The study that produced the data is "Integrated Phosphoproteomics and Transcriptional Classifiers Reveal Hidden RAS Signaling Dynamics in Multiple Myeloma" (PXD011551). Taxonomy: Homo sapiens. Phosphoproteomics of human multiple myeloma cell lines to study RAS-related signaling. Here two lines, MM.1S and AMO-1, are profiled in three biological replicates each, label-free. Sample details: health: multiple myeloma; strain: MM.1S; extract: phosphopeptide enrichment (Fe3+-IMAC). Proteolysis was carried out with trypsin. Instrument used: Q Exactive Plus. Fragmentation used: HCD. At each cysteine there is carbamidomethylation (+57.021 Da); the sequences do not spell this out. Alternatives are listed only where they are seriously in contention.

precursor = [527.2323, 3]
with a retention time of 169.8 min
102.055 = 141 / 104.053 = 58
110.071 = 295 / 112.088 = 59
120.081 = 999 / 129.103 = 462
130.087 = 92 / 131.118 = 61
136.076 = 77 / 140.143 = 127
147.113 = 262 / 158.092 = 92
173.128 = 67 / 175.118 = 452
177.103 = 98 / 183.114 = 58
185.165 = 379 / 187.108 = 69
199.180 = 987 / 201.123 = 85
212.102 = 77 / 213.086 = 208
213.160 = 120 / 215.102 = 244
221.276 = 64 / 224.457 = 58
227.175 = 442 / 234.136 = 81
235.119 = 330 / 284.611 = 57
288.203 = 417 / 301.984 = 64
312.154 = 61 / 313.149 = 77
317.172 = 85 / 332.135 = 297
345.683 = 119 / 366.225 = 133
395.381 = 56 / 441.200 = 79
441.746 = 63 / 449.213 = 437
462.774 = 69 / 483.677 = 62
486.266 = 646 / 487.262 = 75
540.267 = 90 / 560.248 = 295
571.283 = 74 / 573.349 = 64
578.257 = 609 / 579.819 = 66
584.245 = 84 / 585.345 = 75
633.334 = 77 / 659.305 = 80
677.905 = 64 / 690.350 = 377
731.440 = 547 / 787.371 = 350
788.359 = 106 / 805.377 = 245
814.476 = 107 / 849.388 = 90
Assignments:
175.12,y1 +R
288.20,y2 +L
584.25,y4 +S[+79.9663]E
235.12,b2 +HP
449.21,b4 +DV
578.26,b5 +E
158.09,y1-NH3
486.27,y4-H3PO4
633.33,y5-H3PO4
317.17,y5-H3PO4²⁺
690.35,y6-H3PO4
345.68,y6-H3PO4²⁺
805.38,y7-H3PO4
332.14,b3-H2O
560.25,b5-H2O
187.11,int DV-CO
213.09,int PD
215.10,int DV
312.15,int PDV
441.20,int PDVE
540.27,int PDVEV
102.06,imm(E)
110.07,imm(H)
112.09,imm(R-NH3)
120.08,imm(F)
Matches:
  HPDVEVDGFS[+79.9663]ELR: 99%
Molecular formula: C65H99N18O26P
Calculated monoisotopic mass: 1578.6716 Da
Precursor mass error: +2.2 ppm
Intensity explained: 53%
Cleavages seen: 6 of 12
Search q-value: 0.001
Source protein: Poly [ADP-ribose] polymerase 1 (PARP1, P09874)
Protein positions: 66-78
Neutral mass: 1578.675 Da